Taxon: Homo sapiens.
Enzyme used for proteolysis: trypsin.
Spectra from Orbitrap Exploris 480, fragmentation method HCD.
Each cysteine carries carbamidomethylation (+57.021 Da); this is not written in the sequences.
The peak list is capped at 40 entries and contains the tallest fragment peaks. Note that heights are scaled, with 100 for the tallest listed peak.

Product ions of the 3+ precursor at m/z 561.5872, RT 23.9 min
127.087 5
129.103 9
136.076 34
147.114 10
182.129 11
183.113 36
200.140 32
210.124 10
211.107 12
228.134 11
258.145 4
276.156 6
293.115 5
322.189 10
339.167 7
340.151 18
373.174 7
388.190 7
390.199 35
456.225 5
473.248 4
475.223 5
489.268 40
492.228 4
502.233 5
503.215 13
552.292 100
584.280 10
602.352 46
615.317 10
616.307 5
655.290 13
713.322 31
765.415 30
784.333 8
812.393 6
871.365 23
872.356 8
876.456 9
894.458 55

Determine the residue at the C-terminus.
That is arginine (R).

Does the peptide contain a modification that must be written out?
No.

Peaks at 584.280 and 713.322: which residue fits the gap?
With a residue mass of 129.043, glutamate (E) matches the gap of 129.042.

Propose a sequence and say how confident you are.
RPSDQEVSESMDFR
Match confidence: 99%

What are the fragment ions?
  322.189 y2
  655.290 y5
  784.333 y6
  871.365 y7
  456.225 b4
  584.280 b5
  713.322 b6
  812.393 b7
Likely interfering peptide: QVEYLVNEK (2+, m/z 561.30): y1 147.114, b2 228.134, y2 276.156, y3 390.199, y4 489.268, y5 602.352, y6 765.415, y7 894.458